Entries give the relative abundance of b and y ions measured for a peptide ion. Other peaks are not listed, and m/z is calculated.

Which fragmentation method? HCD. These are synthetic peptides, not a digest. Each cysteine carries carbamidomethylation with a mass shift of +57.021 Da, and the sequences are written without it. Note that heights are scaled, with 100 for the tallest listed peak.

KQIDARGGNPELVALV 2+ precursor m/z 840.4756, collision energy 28
```
231.170   5 = y2
302.207   1 = y3
370.245   1 = b3
401.276   1 = y4
485.272   5 = b4
583.799   19 = b11 2+
640.341   55 = b12 2+
689.875   69 = b13 2+
712.410   1 = b6
725.394   100 = b14 2+
740.455   1 = y7
781.936   46 = b15 2+
940.496   6 = b9
1166.591   4 = b11
1195.679   3 = y12
1279.675   3 = b12
1378.744   2 = b13
1449.781   1 = b14
```

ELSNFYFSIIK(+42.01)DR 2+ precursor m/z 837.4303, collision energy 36
```
175.119   42 = y1
243.134   15 = b2
290.146   11 = y2
444.209   4 = b4
460.251   21 = y3
573.336   29 = y4
591.277   4 = b5
686.420   18 = y5
773.452   72 = y6
920.520   100 = y7
1083.583   94 = y8
1230.652   27 = y9
1344.695   10 = y10
1431.727   17 = y11
```

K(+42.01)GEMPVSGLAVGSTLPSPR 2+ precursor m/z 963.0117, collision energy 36
```
175.119   2 = y1
228.134   39 = b2
272.172   4 = y2
357.177   100 = b3
456.257   20 = y4
488.217   11 = b4
569.341   2 = y5
757.420   3 = y7
814.442   29 = y8
913.510   15 = y9
984.547   24 = y10
1097.631   9 = y11
1154.653   22 = y12
1241.685   46 = y13
1340.753   10 = y14
1437.806   82 = y15
1568.846   8 = y16
```

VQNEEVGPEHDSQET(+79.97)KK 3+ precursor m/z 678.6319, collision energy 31
```
147.113   10 = y1
228.134   88 = b2
275.208   16 = y2
342.177   12 = b3
471.220   6 = b4
526.724   5 = y8 2+
600.262   9 = b5
639.772   11 = y10 2+
661.286   4 = b12 2+
668.282   57 = y11 2+
717.817   30 = y12 2+
782.338   21 = y13 2+
800.355   16 = y6
903.881   100 = y15 2+
915.382   11 = y7
1052.441   5 = y8
1278.536   6 = y10
1335.558   14 = y11
```

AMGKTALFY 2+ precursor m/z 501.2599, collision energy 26
```
182.081   91 = y1
203.085   17 = b2
329.150   47 = y2
337.189   2 = b7 2+
388.201   3 = b4
410.723   4 = b8 2+
442.234   3 = y3
465.741   6 = y8 2+
489.249   2 = b5
560.286   6 = b6
673.370   79 = b7
742.413   3 = y6
799.435   100 = y7
820.439   72 = b8
930.475   6 = y8
```

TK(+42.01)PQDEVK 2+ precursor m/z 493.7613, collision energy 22
```
147.113   2 = y1
246.181   3 = y2
272.160   57 = b2
358.185   2 = y6 2+
375.224   1 = y3
443.237   3 = y7 2+
715.362   100 = y6
741.341   1 = b6
```

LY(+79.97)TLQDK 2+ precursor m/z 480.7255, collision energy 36
```
147.113   44 = y1
262.140   79 = y2
357.121   100 = b2
390.198   53 = y3
458.169   80 = b3
503.282   40 = y4
571.253   10 = b4
604.330   67 = y5
847.360   67 = y6
```

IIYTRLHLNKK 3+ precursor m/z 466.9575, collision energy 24
```
147.113   1 = y1
227.175   9 = b2
502.335   1 = y4
505.317   4 = y8 2+
505.811   2 = b8 2+
586.849   100 = y9 2+
626.880   2 = b10 2+
643.391   27 = y10 2+
```